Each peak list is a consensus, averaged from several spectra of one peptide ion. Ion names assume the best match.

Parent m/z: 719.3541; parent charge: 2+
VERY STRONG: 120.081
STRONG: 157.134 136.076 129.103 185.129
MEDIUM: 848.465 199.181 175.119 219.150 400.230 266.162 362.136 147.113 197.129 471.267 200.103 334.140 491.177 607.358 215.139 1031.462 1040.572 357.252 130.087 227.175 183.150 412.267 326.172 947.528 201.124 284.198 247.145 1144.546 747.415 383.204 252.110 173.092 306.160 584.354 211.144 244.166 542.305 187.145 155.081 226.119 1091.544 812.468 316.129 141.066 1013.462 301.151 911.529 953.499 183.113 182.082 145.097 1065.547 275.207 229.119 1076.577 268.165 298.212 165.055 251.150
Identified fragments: [(175.12, "y1"), (400.23, "y3"), (471.27, "y4"), (584.35, "y5"), (747.42, "y6"), (848.47, "y7"), (947.53, "y8"), (1076.58, "y9"), (362.14, "b3"), (491.18, "b4"), (383.20, "y3-NH3"), (334.14, "a3"), (120.08, "immonium F"), (136.08, "immonium Y")]
Best candidate: (fo)-EGFEVTYLAPQR
Posterior probability: 99%
Other possibilities: nothing close
PTMs: formylation on the N-terminus
Matched intensity: 35%
Bonds covered: 8 of 11
Protein: Cysteine desulfurase IscS (iscS, P0A6B7)
Location: 117-128
Taxon: Escherichia coli

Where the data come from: Sample: Escherichia coli. These are HCD spectra.